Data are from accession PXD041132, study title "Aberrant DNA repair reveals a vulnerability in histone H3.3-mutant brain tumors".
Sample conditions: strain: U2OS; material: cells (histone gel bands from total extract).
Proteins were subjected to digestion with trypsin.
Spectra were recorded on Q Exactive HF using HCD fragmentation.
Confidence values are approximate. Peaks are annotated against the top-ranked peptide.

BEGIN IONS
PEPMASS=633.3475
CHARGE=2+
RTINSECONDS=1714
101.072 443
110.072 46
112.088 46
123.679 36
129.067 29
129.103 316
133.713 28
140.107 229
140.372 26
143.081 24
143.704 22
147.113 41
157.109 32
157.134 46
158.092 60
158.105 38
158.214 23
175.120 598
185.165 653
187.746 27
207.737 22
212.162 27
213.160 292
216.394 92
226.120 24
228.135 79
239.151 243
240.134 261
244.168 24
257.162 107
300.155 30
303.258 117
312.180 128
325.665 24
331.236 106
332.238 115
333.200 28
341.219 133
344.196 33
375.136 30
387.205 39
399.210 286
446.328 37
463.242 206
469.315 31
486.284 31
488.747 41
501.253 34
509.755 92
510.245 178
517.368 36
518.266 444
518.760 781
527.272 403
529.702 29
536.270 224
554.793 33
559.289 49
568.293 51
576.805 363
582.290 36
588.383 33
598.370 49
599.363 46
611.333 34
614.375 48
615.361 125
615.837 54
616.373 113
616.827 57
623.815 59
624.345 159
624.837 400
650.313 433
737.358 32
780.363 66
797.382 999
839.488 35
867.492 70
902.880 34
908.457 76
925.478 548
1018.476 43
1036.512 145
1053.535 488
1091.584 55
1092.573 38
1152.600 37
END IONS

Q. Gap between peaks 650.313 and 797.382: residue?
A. A residue mass of 147.068, that of phenylalanine (F), matches the observed gap of 147.069.

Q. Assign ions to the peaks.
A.
175.120 → y1 +R
312.180 → y2 +H
399.210 → y3 +S
536.270 → y4 +H
650.313 → y5 +N
797.382 → y6 +F
925.478 → y7 +K
463.242 → y7(2+)
1053.535 → y8 +Q
527.272 → y8(2+)
1152.600 → y9 +V
576.805 → y9(2+)
213.160 → b2 +LV
341.219 → b3 +Q
469.315 → b4 +K
867.492 → b7 +FNH
1091.584 → b9 +SH
157.109 → y1-H2O
158.092 → y1-NH3
908.457 → y7-NH3
1036.512 → y8-NH3
518.760 → y8-NH3(2+)
568.293 → y9-NH3(2+)
598.370 → b5-H2O
185.165 → a2
839.488 → a7
624.345 → precursor-H2O(2+)
624.837 → precursor-NH3(2+)
228.135 → internal-VQ
257.162 → internal-QK
101.072 → immonium Q
110.072 → immonium H
112.088 → immonium R-NH3

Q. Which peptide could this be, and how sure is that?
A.
* LVQKFNHSHR (prob. 99%)